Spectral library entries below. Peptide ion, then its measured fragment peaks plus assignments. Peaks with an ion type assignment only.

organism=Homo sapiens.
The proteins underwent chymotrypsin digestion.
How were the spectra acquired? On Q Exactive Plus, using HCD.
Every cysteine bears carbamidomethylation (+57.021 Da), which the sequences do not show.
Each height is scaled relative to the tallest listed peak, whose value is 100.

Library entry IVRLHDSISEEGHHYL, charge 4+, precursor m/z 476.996
102.055 29 immonium E
110.072 100 immonium H
132.102 17 y1
136.076 79 immonium Y
185.165 14 a2
295.165 11 y2
310.205 9 b5 2+
367.720 27 b6 2+
402.230 15 b7-H2O 2+
411.235 45 b7 2+
432.226 14 y3
458.772 9 b8-H2O 2+
502.288 22 b9-H2O 2+
511.291 15 b9 2+
566.808 9 b10-H2O 2+
597.965 12 y15 3+
626.305 8 y5
734.429 9 b6
737.372 9 b13 2+
821.463 9 b7
971.421 13 y8
1336.687 9 b12
Certainty: very high

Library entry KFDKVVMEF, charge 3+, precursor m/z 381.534
102.055 6 immonium E
104.053 12 immonium M
120.081 100 immonium F
166.086 41 y1
233.096 2 ME-CO internal
261.089 4 ME internal
277.118 7 y2-H2O
359.219 2 b6 2+
391.199 3 b3
519.292 3 b4
600.349 3 b5-H2O
618.360 4 b5
Certainty: very high

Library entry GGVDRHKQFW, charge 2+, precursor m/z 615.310
101.071 7 immonium Q
110.071 19 immonium H
120.081 26 immonium F
159.091 12 immonium W
205.097 48 y1
276.133 11 QF internal
352.165 47 y2
375.703 43 b7 2+
430.726 39 b8-H2O 2+
431.222 24 b8-NH3 2+
439.732 85 b8 2+
451.244 11 y6 2+
462.210 19 y3-H2O
485.243 18 b5
504.752 15 b9-NH3 2+
513.267 100 b9 2+
622.303 24 b6
750.398 48 b7
860.443 8 b8-H2O
878.459 38 b8
Certainty: very high

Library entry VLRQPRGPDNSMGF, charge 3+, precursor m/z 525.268
104.053 19 immonium M
120.081 94 immonium F
166.086 100 y1
185.164 7 a2
205.097 4 y2-H2O
213.159 8 b2
223.107 71 y2
369.259 5 b3
510.290 54 b9 2+
567.311 29 b10 2+
601.823 22 b11-H2O 2+
610.828 69 b11 2+
667.341 5 b12-H2O 2+
676.347 48 b12 2+
696.348 5 b13-NH3 2+
704.858 55 b13 2+
Certainty: very high

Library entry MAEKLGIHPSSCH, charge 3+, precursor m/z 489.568
102.055 17 immonium E
104.053 29 immonium M
110.072 100 immonium H
133.043 7 immonium C(cam)
156.077 37 y1
175.090 28 a2
203.085 20 b2
294.115 33 y5 2+
403.141 8 y3
432.153 9 PSSC internal
442.265 10 AEKL internal
504.241 12 y9 2+
568.286 16 y10 2+
587.224 44 y5
632.812 13 y11 2+
668.329 11 y12 2+
Certainty: very high

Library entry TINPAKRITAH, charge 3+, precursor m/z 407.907
110.071 18 immonium H
156.077 41 y1
184.108 4 NP-CO internal
187.144 100 a2
212.103 3 NP internal
215.139 11 b2
227.113 5 y2
398.741 3 y7 2+
447.268 44 y8 2+
495.282 3 y9-H2O 2+
495.777 16 y9-NH3 2+
504.290 49 y9 2+
560.831 5 y10 2+
725.440 6 y6
796.472 4 y7
Certainty: very high